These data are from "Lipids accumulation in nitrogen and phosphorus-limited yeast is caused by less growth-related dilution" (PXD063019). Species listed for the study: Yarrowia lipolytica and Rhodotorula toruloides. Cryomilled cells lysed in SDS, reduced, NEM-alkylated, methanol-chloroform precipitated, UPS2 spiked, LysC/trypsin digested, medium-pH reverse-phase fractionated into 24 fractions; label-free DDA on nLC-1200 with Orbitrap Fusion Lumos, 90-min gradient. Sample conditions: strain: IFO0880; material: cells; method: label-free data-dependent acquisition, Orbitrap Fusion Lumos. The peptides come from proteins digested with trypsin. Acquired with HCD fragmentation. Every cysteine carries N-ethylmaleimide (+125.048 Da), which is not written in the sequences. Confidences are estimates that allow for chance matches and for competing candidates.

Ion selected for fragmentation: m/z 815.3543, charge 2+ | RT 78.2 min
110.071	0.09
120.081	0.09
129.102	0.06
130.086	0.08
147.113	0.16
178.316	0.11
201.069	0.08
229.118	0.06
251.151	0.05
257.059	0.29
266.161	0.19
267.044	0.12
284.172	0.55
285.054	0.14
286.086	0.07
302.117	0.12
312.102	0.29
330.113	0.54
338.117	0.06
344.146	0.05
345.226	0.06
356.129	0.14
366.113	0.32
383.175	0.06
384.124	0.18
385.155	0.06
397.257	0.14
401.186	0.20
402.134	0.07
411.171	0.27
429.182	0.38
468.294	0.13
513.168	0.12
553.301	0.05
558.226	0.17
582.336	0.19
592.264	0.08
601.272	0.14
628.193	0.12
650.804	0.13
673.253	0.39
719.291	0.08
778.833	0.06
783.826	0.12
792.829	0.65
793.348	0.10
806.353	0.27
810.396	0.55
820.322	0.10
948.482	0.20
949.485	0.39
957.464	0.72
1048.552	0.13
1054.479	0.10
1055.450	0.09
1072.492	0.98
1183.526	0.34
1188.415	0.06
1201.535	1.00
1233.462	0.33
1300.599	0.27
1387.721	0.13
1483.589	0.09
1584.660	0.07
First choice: CTVEDFCNAIHK - 99%
Modified residues: only the fixed ones | Precursor error: -1.4 ppm | Backbone bonds with an ion: 10 of 11 | Observed mass: 1628.694 Da
Explained peaks:
mz,ion
147.113,y_1
284.172,y_2
397.257,y_3
468.294,y_4
582.336,y_5
810.396,y_6
957.464,y_7
1072.492,y_8
1201.535,y_9
601.272,y_9++
1300.599,y_10
650.804,y_10++
330.113,b_2
429.182,b_3
558.226,b_4
673.253,b_5
820.322,b_6
1233.462,b_9
129.102,y_1-H2O
130.086,y_1-NH3
266.161,y_2-H2O
1054.479,y_8-H2O
1183.526,y_9-H2O
592.264,y_9-H2O++
312.102,b_2-H2O
411.171,b_3-H2O
201.069,a_1
302.117,a_2
401.186,a_3
806.353,p-H2O++
229.118,internal VE
251.151,internal IH
344.146,internal VED
110.071,H immonium
120.081,F immonium